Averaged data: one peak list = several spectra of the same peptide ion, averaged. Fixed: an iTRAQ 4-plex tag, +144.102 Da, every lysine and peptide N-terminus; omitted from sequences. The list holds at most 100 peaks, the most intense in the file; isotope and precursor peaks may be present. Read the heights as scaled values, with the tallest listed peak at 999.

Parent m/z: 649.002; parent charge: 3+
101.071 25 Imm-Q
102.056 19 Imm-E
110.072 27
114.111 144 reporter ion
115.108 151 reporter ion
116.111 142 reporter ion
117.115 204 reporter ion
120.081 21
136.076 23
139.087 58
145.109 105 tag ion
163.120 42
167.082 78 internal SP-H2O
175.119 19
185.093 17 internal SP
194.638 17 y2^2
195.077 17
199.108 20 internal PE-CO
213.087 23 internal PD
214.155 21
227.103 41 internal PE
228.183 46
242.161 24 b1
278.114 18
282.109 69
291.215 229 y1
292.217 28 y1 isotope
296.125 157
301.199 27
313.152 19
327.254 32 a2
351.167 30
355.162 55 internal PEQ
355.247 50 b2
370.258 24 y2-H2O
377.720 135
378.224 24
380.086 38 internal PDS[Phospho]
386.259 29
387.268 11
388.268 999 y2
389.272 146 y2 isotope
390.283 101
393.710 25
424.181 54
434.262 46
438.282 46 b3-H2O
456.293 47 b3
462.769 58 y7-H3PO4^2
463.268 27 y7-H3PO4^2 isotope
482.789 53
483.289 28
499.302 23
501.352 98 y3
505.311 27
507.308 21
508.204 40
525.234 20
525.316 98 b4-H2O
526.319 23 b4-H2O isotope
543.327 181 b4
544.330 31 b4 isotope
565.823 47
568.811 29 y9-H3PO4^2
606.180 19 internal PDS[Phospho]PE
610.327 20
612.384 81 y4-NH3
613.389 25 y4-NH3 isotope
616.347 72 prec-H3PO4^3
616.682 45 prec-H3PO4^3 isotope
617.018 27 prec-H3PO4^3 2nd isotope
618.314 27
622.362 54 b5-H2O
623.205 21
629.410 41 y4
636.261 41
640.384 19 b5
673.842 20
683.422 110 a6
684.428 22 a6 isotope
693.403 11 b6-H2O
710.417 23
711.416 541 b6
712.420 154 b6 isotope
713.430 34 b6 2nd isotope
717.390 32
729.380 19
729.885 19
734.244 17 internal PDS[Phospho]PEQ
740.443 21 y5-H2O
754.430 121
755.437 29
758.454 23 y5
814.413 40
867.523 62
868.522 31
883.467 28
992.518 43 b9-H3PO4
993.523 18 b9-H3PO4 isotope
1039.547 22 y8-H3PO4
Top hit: PLTSPAPDS[Phospho]PEQIPK
Conf.: 99%
Mods: phosphorylation on S9
Chemical formula: C78[13C]6H138N19[15N]2O29P
Monoisotopic mass: 1943.9849 Da
Explained intensity: 72%
Bond coverage: 11 of 14
Protein match: Rho family-interacting cell polarization regulator 1 (Ripor1, Q68FE6)
Position in protein: 740-754
Species: Mus musculus

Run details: Sample source (organism): Mus musculus. Fragmentation | HCD.